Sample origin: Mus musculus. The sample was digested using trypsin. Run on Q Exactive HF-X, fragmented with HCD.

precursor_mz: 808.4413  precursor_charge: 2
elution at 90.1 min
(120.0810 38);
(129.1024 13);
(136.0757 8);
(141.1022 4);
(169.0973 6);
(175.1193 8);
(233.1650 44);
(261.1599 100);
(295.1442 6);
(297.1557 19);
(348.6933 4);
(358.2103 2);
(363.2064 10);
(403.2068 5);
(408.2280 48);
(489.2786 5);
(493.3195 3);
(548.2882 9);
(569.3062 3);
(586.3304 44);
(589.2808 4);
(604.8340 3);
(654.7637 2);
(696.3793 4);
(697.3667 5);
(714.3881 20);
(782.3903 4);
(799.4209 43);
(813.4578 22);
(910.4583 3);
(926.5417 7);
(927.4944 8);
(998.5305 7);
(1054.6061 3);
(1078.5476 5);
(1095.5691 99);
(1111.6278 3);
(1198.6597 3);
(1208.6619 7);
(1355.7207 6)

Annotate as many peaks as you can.
120.0810: Imm-F
141.1022: int PA-CO
169.0973: int PA
175.1193: y1
233.1650: a2
261.1599: b2
295.1442: int FF
297.1557: int PAQ
358.2103: int FLP
403.2068: y3
408.2280: b3
548.2882: y9^2
589.2808: y4
604.8340: y10^2
782.3903: y6-NH3
799.4209: y6
910.4583: y7-NH3
1078.5476: y9-NH3
1095.5691: y9
1208.6619: y10
1355.7207: y11

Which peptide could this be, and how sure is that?
#1 LFFLPAQPLWNNR 0.99

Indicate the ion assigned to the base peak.
Ion b2 is the peak at m/z 261.1599: the first 2 residues (LF), charge 1+.

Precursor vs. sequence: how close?
By calculation the m/z is 808.4408, which means an error of +0.6 ppm.

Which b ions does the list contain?
b2 and b3.

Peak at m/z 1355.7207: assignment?
The ion y11 accounts for m/z 1355.7207: the last 11 residues (FLPAQPLWNNR), charge 1+.